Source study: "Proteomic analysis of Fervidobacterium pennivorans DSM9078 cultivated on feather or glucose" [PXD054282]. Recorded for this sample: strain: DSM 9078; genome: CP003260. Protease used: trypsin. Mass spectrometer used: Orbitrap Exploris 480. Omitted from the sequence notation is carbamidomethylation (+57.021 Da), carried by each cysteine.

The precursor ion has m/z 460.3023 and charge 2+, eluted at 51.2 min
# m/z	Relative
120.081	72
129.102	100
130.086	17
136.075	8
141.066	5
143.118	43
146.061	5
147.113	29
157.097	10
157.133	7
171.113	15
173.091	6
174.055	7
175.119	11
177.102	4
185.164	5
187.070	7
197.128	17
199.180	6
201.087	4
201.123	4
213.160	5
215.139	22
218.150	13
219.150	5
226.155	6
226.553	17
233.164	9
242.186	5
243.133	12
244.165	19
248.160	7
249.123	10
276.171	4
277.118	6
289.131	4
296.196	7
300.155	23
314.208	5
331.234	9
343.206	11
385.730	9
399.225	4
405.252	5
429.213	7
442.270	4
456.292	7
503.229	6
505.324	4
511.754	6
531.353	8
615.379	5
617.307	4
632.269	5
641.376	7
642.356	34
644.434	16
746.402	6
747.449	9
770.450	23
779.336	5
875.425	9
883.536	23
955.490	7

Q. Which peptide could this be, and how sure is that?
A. FKISLIAK, 99%

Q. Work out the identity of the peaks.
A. 120.081 Imm-F; 129.102 y1-H2O; 130.086 y1-NH3; 147.113 y1; 201.123 y2-NH3; 218.150 y2; 276.171 b2; 314.208 y3-NH3; 331.234 y3; 531.353 y5; 644.434 y6

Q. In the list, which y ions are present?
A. y1, y2, y3, y5 and y6.

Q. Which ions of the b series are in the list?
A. b2.

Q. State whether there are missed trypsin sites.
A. Number missed: 1, directly after K2.